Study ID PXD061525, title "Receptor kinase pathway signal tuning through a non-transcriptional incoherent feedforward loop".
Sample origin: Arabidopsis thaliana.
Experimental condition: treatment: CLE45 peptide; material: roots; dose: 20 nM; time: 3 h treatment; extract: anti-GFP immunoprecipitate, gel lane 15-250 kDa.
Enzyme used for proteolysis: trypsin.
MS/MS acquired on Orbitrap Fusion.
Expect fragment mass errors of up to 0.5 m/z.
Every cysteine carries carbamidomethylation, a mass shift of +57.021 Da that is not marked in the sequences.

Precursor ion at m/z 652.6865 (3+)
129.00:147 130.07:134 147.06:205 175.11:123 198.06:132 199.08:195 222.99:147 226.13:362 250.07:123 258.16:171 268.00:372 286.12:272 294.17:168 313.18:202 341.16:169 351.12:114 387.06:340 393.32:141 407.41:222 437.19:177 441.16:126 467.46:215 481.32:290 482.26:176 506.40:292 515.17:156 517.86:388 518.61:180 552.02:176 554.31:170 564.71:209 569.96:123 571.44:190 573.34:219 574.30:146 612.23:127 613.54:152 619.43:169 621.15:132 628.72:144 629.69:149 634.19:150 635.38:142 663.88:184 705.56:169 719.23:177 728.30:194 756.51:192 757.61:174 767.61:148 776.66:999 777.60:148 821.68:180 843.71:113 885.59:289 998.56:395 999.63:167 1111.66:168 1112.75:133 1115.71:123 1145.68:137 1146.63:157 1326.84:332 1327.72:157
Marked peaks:
147.06 y1+ +K
294.17 y2+ +F
407.41 y3+ +L
506.40 y4+ +V
619.43 y5+ +I
756.51 y6+ +H
885.59 y7+ +E
998.56 y8+ +I
1111.66 y9+ +I
1326.84 y11+ +SQ
663.88 y11++
728.30 y12++ +Q
776.66 y13++ +P
552.02 y14+++ +T
199.08 b2-H2O+
286.12 b3-H2O+
999.63 y8+ isotope
1112.75 y9+ isotope
1327.72 y11+ isotope
First choice: (+42.01)-SSSTPQSQIIEHIVLFK (prob. 99%)
Calculated mass: 1955.0364 Da
Precursor mass error: +0.7 ppm
Measured neutral mass: 1955.038 Da